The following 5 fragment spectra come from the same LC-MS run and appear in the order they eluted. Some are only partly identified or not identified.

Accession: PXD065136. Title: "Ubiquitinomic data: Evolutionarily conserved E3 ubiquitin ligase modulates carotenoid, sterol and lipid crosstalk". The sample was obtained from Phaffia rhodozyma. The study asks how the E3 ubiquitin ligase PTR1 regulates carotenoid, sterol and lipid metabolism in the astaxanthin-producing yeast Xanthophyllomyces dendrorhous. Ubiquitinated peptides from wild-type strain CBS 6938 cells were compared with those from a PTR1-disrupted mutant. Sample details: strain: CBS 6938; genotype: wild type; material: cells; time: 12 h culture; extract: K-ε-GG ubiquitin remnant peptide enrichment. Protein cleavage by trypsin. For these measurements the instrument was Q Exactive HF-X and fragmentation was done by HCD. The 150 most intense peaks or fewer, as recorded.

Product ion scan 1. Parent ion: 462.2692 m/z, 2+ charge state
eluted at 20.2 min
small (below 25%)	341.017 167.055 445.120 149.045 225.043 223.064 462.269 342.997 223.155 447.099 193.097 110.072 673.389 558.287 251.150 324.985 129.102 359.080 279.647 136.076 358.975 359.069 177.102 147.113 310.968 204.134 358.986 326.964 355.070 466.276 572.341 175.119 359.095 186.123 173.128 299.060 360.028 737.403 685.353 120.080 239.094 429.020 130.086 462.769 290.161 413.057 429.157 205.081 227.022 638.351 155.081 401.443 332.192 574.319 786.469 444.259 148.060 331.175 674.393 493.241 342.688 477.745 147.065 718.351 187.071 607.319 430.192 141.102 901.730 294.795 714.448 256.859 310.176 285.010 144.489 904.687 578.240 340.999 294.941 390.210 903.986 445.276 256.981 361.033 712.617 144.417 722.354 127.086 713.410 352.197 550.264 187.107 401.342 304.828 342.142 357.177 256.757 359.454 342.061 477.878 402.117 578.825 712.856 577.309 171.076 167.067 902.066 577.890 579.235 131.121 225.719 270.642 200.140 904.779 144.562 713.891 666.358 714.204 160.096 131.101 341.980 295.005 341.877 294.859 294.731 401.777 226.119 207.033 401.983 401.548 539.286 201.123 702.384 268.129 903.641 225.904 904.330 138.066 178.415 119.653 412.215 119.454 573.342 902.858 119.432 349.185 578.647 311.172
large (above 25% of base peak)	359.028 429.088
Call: HITPTGIGK, probability 60%
Ion assignments: 110.072: immonium H, 129.102: y_1-H2O, 130.086: y_1-NH3, 147.113: y_1, 186.123: y_2-H2O, 187.107: y_2-NH3, 204.134: y_2, 223.155: a_2, 251.150: b_2, 352.197: b_3, 462.269: precursor(2+), 462.769: precursor(2+) 13C, 572.341: y_6, 573.342: y_6 13C, 607.319: b_6, 673.389: y_7, 674.393: y_7 13C, 702.384: b_7-H2O, 786.469: y_8

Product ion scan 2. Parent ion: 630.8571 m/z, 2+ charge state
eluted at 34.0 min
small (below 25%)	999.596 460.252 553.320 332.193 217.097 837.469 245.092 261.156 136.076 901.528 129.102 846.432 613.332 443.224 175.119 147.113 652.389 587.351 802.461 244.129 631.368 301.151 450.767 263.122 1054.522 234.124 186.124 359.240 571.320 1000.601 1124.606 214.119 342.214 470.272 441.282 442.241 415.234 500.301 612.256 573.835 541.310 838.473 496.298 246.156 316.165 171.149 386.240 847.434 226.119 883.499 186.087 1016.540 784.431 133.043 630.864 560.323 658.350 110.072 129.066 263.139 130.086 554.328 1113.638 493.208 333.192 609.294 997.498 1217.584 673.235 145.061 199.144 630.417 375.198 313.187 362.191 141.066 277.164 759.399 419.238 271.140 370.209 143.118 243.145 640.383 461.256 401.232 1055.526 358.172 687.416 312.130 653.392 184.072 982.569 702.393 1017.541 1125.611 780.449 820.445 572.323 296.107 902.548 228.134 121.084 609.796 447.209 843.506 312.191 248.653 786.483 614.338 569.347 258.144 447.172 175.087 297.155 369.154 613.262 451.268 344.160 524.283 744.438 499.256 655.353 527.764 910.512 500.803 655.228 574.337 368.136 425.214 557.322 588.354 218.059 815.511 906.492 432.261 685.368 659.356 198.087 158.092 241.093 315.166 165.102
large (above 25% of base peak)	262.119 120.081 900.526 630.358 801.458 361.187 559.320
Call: FNVVK[GG]VQANK, probability 99%
Molecular formula: C56H93N17O16
Theoretical neutral mass: 1259.6986 Da
Protein match: 40s ribosomal protein s11 (A0A0F7SWC9)
Position in protein: 238-247
Ion assignments: 120.081: immonium F, 121.084: immonium F 13C, 129.102: y_1-H2O, 130.086: y_1-NH3, 147.113: y_1, 158.092: AN-CO internal, 171.149: VV-CO internal, 186.087: AN internal, 186.124: NV-CO internal, 199.144: VV internal, 214.119: NV internal, 228.134: VQ internal, 234.124: a_2, 243.145: y_2-H2O, 244.129: y_2-NH3, 245.092: b_2-NH3, 261.156: y_2, 262.119: b_2, 263.122: b_2 13C, 313.187: NVV internal, 315.166: y_3-NH3, 332.193: y_3, 333.192: y_3 13C, 342.214: VK[GG] internal, 344.160: b_3-NH3, 361.187: b_3, 362.191: b_3 13C, 401.232: b_6(2+), 432.261: a_4, 441.282: VVK[GG] internal, 442.241: b_4-H2O, 443.224: b_4-NH3, 450.767: y_7(2+), 451.268: y_7(2+) 13C, 460.252: b_4, 461.256: b_4 13C, 470.272: K[GG]VQ internal, 500.301: y_8(2+), 500.803: y_8(2+) 13C, 541.310: K[GG]VQA internal, 557.322: y_9(2+), 559.320: y_5, 560.323: y_5 13C, 685.368: b_5-NH3, 702.393: b_5, 784.431: b_6-NH3, 801.458: b_6, 802.461: b_6 13C, 883.499: y_7-NH3, 900.526: y_7, 901.528: y_7 13C, 982.569: y_8-NH3, 999.596: y_8, 1000.601: y_8 13C, 1113.638: y_9

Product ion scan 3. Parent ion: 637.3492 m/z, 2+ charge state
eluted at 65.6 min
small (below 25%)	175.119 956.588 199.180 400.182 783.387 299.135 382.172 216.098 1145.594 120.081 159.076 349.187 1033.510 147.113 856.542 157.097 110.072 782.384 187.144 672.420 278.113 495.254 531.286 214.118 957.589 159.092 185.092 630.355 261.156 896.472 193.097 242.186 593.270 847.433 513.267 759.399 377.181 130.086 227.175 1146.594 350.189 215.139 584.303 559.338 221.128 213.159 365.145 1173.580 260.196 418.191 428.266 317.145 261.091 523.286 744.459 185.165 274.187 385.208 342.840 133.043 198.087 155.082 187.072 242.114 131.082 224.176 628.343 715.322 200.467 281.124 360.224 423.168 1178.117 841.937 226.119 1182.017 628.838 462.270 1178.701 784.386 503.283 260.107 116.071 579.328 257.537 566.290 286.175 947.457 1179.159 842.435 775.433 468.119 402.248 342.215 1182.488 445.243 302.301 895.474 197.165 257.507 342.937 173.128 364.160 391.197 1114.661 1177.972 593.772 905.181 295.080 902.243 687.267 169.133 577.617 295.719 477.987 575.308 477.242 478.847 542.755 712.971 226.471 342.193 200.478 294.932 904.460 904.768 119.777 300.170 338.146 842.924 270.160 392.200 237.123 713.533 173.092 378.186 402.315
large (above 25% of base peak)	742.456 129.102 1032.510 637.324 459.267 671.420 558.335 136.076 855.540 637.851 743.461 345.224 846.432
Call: KLWSEVADGIR, probability 99%
Molecular formula: C57H92N16O17
Theoretical neutral mass: 1272.6826 Da
Protein match: Oxysterol-binding protein (A0A0F7SVL9)
Position in protein: 306-316
Ion assignments: 159.092: immonium W, 175.119: y_1, 224.176: b_2-H2O, 242.186: b_2, 345.224: y_3, 428.266: b_3, 531.286: y_5, 628.343: precursor-H2O(2+), 630.355: y_6, 759.399: y_7, 846.432: y_8, 847.433: y_8 13C, 1032.510: y_9, 1033.510: y_9 13C, 1145.594: y_10, 1146.594: y_10 13C
Further peaks fit a co-eluting peptide: TGGTTIALVGQVR, charge 2, m/z 636.87; its peaks: 159.076: b_2, 216.098: b_3, 274.187: y_2, 317.145: b_4, 402.248: y_3, 418.191: b_5, 459.267: y_4, 558.335: y_5, 671.420: y_6, 742.456: y_7, 855.540: y_8, 956.588: y_9, 1114.661: y_11

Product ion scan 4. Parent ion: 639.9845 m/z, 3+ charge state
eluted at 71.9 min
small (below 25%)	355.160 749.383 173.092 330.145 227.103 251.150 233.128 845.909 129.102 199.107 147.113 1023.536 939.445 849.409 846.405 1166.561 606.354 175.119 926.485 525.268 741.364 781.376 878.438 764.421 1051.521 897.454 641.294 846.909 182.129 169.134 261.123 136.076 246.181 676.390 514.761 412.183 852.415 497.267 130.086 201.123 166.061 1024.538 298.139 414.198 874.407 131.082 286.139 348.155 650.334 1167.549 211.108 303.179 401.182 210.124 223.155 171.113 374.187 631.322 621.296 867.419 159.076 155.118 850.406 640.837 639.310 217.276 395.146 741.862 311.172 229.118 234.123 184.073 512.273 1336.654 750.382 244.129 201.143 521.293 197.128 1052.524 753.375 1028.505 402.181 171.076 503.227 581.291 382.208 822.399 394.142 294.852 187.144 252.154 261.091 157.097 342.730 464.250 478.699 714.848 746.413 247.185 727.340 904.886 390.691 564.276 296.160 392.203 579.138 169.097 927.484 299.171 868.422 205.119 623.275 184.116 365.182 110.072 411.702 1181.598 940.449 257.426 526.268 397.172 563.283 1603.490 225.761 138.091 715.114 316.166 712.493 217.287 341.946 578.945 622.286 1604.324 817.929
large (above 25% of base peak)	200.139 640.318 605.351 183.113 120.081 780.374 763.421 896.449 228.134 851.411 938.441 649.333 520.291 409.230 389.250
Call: QVPEQGIDLSAMEMK[GG]K, probability 99%
Molecular formula: C80H136N22O28S2
Theoretical neutral mass: 1916.9336 Da
Protein match: 5-methyltetrahydropteroyltriglutamate--homocysteine S-methyltransferase (A0A0F7SQW7)
Position in protein: 102-117
Ion assignments: 129.102: y_1-H2O, 130.086: y_1-NH3, 147.113: y_1, 200.139: a_2, 201.143: a_2 13C, 210.124: b_2-H2O, 211.108: b_2-NH3, 228.134: b_2, 286.139: GID internal, 299.171: QGI internal, 316.166: y_4-H2O(2+), 355.160: PEQ internal, 389.250: y_2, 390.691: y_5(2+), 412.183: PEQG internal, 414.198: QGID internal, 503.227: EMK[GG] internal, 520.291: y_3, 521.293: y_3 13C, 525.268: PEQGI internal, 526.268: PEQGI internal 13C, 564.276: b_5-H2O, 621.296: b_6-H2O, 622.286: b_6-NH3, 631.322: y_4-H2O, 649.333: y_4, 650.334: y_4 13C, 780.374: y_5, 781.376: y_5 13C, 845.909: y_14(2+), 846.405: y_14(2+) 13C, 846.909: y_14(2+) 13C2, 849.409: b_8-H2O, 850.406: b_8-H2O 13C, 851.411: y_6, 852.415: y_6 13C, 867.419: b_8, 868.422: b_8 13C, 938.441: y_7, 939.445: y_7 13C, 940.449: y_7 13C2, 1051.521: y_8, 1052.524: y_8 13C, 1166.561: y_9, 1336.654: y_11

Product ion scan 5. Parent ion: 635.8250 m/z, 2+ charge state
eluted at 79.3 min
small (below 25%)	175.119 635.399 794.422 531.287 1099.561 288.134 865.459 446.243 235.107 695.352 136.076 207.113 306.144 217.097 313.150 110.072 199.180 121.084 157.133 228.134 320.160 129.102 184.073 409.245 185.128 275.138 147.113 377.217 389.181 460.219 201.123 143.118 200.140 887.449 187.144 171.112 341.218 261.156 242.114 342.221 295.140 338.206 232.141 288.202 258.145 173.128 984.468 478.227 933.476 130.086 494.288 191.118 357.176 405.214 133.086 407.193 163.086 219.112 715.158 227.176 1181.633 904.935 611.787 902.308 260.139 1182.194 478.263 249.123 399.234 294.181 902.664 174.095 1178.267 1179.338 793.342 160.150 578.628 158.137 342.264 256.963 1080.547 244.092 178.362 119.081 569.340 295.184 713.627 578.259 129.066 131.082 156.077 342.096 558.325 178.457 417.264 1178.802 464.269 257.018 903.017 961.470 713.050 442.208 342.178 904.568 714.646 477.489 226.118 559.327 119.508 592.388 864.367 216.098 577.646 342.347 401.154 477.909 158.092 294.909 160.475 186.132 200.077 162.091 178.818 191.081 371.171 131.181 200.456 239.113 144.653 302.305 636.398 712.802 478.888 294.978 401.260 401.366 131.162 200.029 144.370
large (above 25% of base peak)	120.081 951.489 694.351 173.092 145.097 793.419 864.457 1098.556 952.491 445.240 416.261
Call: TAFSAVYDQIR, probability 99%
Molecular formula: C57H87N15O18
Theoretical neutral mass: 1269.6354 Da
Protein match: Ser thr protein phosphatase (A0A0F7SMR3)
Position in protein: 294-304
Ion assignments: 120.081: immonium F, 121.084: immonium F 13C, 136.076: immonium Y, 143.118: AV-CO internal, 145.097: a_2, 158.092: y_1-NH3, 171.112: AV internal, 173.092: b_2, 174.095: b_2 13C, 175.119: y_1, 191.118: AF-CO internal, 207.113: FS-CO internal, 216.098: DQ-CO internal, 217.097: FS-H2O internal, 219.112: AF internal, 235.107: FS internal, 244.092: DQ internal, 258.145: SAV internal, 288.134: AFS-H2O internal, 288.202: y_2, 306.144: AFS internal, 320.160: b_3, 357.176: DQI internal, 389.181: b_4-H2O, 399.234: y_3-NH3, 405.214: FSAV internal, 407.193: b_4, 416.261: y_3, 417.264: y_3 13C, 460.219: b_5-H2O, 478.227: b_5, 531.287: y_4, 694.351: y_5, 695.352: y_5 13C, 793.419: y_6, 794.422: y_6 13C, 864.457: y_7, 865.459: y_7 13C, 933.476: y_8-H2O, 951.489: y_8, 952.491: y_8 13C, 1080.547: y_9-H2O, 1098.556: y_9, 1099.561: y_9 13C